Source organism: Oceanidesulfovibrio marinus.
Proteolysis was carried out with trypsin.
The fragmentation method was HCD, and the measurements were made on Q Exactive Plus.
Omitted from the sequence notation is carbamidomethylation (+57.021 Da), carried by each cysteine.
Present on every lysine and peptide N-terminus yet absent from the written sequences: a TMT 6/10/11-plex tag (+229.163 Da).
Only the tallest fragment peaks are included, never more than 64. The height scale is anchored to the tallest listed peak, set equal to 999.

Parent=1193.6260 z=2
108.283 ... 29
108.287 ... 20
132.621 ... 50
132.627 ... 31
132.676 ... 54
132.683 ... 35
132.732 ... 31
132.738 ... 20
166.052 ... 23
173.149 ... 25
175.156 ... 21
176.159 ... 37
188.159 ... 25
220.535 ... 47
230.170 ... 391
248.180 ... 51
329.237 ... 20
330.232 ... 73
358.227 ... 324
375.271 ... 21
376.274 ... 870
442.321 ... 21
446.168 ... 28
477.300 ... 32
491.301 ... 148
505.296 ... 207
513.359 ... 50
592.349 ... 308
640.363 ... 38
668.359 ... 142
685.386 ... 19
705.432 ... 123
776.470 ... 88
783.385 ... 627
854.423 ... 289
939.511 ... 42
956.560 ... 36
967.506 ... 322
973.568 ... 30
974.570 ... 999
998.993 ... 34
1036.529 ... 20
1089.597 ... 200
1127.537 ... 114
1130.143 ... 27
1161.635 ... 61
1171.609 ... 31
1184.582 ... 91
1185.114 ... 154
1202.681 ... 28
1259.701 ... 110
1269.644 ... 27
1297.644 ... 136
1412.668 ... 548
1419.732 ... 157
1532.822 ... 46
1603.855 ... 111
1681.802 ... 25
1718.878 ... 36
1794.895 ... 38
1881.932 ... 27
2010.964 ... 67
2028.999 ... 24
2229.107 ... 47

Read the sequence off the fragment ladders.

Precursor neutral mass is 2385.237 Da (m/z 1193.6260, charge state 2+).

We read the y series from the C-terminus, starting from water plus a proton (19.018):
y1 376.274: +357.256 = K(+229.16)
y2 491.301: +115.027 = D
y3 592.349: +101.048 = T
y4 705.432: +113.083 = L/I
y5 776.470: +71.038 = A
y7 974.570: +198.100 = a gap that could be P + T
y8 1089.597: +115.027 = D
y9 1202.681: +113.084 = L/I
y10 1259.701: +57.020 = G
y11 1419.732: +160.031 = C(+57.02)
y12 1532.822: +113.090 = L/I
y13 1603.855: +71.033 = A
y14 1718.878: +115.023 = D
y15 1881.932: +163.054 = Y
y16 2028.999: +147.067 = F
From the last y ion to the intact peptide (MH+): 357.25 = Q with the terminal +229.16

Series: b; read from: N-terminus; start: a proton (1.007):
b1 358.227: +357.220 = Q with the terminal +229.16
b2 505.296: +147.069 = F
b3 668.359: +163.063 = Y
b4 783.385: +115.026 = D
b5 854.423: +71.038 = A
b6 967.506: +113.083 = L/I
b7 1127.537: +160.031 = C(+57.02)
b9 1297.644: +170.107 = a gap that could be A + V, or G + L/I
b10 1412.668: +115.024 = D
b ion 1681.802: +269.134 = an unresolved gap
b ion 1794.895: +113.093 = L/I
b ion 2010.964: +216.069 = a gap that could be D + T, or E + S
Spacing between the final b ion and MH+ minus water: 357.27 = K(+229.16)

The steps fix QFYDALCGLD[198.100 Da]ALTDK, where a mass stands for residues that they leave open. I and L are not distinguished.

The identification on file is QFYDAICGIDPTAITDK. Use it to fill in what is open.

PT accounts for the 198.100 gap (calc. 198.100).
The peptide's calculated mass is 2385.229 Da.

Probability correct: 0.99
Ions assigned: y7 = 974.570 | y1 = 376.274 | b4 = 783.385 | b10 = 1412.668 | cleaved tag = 230.170 | b1 = 358.227 | b6 = 967.506 | y3 = 592.349 | b5 = 854.423 | b2 = 505.296 | y8 = 1089.597 | y11 = 1419.732 | p-NH3++ = 1185.114 | y2 = 491.301 | b3 = 668.359 | b9 = 1297.644 | y4 = 705.432 | b7 = 1127.537 | y13 = 1603.855 | y10 = 1259.701 | y5 = 776.470 | a1 = 330.232 | b16 = 2010.964 | y12 = 1532.822 | a6 = 939.511 | a3 = 640.363 | b14 = 1794.895 | y14 = 1718.878 | y7-H2O = 956.560 | a2 = 477.300 | int(CGID) = 446.168 | y9 = 1202.681 | y15 = 1881.932 | a9 = 1269.644 | b13 = 1681.802 | y16 = 2028.999